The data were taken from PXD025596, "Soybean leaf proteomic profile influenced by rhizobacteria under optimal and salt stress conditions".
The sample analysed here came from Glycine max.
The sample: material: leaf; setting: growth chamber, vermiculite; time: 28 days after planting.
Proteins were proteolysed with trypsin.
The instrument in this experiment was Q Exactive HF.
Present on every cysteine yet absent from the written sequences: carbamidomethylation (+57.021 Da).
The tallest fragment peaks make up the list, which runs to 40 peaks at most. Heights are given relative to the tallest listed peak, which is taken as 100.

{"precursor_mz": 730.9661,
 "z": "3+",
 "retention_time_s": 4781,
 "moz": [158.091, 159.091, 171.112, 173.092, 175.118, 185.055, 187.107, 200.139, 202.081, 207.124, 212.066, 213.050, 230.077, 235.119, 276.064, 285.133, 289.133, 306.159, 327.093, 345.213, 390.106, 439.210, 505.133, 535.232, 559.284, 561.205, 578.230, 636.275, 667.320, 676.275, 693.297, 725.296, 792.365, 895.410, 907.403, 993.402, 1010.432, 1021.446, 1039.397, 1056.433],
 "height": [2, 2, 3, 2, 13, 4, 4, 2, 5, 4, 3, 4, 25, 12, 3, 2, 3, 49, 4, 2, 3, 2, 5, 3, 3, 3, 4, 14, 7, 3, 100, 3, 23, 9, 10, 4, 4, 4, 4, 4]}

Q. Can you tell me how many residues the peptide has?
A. Residues: 19.

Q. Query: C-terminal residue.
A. Arginine, i.e. R.

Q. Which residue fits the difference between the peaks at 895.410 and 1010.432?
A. Gap: 115.022 | Match: aspartate (D) | Residue mass: 115.027

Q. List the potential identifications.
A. DNNPHFGIDCNDVGTNDMR
Certainty: almost certain, 99%

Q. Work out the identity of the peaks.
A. 693.297 [y6]; 306.159 [y2]; 230.077 [b2]; 792.365 [y7]; 636.275 [y5]; 175.118 [y1]; 235.119 [int. PH]; 895.410 [b8]; 667.320 [int. PHFGID]; 505.133 [int. DCND]; 202.081 [a2]; 327.093 [b3-NH3]; 213.050 [b2-NH3]; 578.230 [b5]; 1010.432 [b9]; 993.402 [b9-NH3]; 207.124 [int. PH-CO]; 725.296 [b6]; 390.106 [int. DCN]; 276.064 [int. DC]; 289.133 [y2-NH3]; 212.066 [b2-H2O]; 676.275 [y6-NH3]; 561.205 [b5-NH3]; 535.232 [y4]; 171.112 [int. GI]; 158.091 [y1-NH3]; 439.210 [int. PHFG]; 285.133 [int. HF]

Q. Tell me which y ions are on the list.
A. y1, y2, y4, y5, y6 and y7.

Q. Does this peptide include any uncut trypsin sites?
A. No site was missed.

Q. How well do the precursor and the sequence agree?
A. Theory gives m/z 730.9691; the error is then -4.1 ppm.

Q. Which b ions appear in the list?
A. b2, b5, b6, b8 and b9.